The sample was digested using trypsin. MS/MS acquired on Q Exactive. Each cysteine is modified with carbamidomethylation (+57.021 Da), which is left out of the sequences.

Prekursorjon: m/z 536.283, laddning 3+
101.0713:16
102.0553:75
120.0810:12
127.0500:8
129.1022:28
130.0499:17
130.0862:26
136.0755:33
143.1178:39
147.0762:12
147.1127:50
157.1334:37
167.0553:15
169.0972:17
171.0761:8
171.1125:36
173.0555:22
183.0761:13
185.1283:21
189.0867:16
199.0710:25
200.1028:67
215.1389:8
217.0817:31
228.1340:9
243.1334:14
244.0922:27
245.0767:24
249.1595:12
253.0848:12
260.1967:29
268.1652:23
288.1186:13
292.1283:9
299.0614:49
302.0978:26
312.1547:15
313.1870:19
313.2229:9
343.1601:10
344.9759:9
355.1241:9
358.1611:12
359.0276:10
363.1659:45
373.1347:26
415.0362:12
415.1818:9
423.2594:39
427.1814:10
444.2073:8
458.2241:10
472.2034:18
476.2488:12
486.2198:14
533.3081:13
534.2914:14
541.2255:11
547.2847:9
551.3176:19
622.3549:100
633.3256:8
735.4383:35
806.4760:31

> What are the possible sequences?
- VAGDELSEAIAQYLK, near certain, 99%

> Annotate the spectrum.
y1 at 147.1127, y2 at 260.1967, y3 at 423.2594, y4 at 551.3176, y5 at 622.3549, y6 at 735.4383, y7 at 806.4760, b2 at 171.1125, b3 at 228.1340, b4 at 343.1601, b5 at 472.2034, y1-18 at 129.1022, y1-17 at 130.0862, y4-18 at 533.3081, y4-17 at 534.2914, a2 at 143.1178, a5 at 444.2073, int. AGD at 244.0922, int. SEA at 288.1186, int. GDE at 302.0978, int. IAQ at 313.1870, int. DEL at 358.1611, int. AQY at 363.1659, int. AGDE at 373.1347, int. GDEL at 415.1818, int. IAQY at 476.2488, imm Q at 101.0713, imm E at 102.0553, imm Y at 136.0755

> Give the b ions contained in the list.
b2, b3, b4 and b5.